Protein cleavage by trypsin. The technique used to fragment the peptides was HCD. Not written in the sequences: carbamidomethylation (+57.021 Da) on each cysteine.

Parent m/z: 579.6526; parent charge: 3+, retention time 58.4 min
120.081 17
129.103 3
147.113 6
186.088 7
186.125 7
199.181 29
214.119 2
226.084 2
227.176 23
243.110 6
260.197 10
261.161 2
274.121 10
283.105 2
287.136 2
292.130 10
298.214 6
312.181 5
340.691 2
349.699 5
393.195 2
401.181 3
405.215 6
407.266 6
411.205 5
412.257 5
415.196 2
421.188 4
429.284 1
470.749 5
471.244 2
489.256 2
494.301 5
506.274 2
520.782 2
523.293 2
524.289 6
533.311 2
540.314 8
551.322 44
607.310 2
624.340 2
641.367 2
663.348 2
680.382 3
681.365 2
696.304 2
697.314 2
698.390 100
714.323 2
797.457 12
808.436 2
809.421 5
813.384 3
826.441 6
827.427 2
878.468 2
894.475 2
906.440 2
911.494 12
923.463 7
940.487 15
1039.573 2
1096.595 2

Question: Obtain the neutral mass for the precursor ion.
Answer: Using (m/z − 1.00728) × 3, the mass is 1735.936 Da.

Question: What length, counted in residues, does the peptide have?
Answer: Its length is 16 residues.

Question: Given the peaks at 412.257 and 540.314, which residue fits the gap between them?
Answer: The match is glutamine (Q): gap 128.057, residue mass 128.059.

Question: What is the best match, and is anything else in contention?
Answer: LLANQTGQNVFGSFLK
ID confidence: 99%
Other candidates: none close

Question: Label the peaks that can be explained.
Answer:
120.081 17 immonium F
129.103 3 y1-18
147.113 6 y1
186.088 7 int. AN
186.125 7 int. NV-28
199.181 29 a2
214.119 2 int. NV
226.084 2 ?
227.176 23 b2
243.110 6 int. NQ
260.197 10 y2
261.161 2 int. FL
274.121 10 int. FGS-18
283.105 2 ?
287.136 2 int. QTG
292.130 10 int. FGS
298.214 6 b3
312.181 5 ?
340.691 2 y6-18^2
349.699 5 y6^2
393.195 2 ?
401.181 3 int. NQTG
405.215 6 int. GSFL
407.266 6 y3
411.205 5 ?
412.257 5 b4
415.196 2 int. ANQT
421.188 4 ?
429.284 1 ?
470.749 5 ?
471.244 2 ?
489.256 2 ?
494.301 5 y4
506.274 2 ?
520.782 2 ?
523.293 2 b5-17
524.289 6 ?
533.311 2 y5-18
540.314 8 b5
551.322 44 y5
607.310 2 ?
624.340 2 b6-17
641.367 2 b6
663.348 2 y12^2
680.382 3 b7-18
681.365 2 b7-17
696.304 2 ?
697.314 2 ?
698.390 100 b7
714.323 2 ?
797.457 12 y7
808.436 2 b8-18
809.421 5 b8-17
813.384 3 ?
826.441 6 b8
827.427 2 ?
878.468 2 ?
894.475 2 y8-17
906.440 2 ?
911.494 12 y8
923.463 7 b9-17
940.487 15 b9
1039.573 2 ?
1096.595 2 y10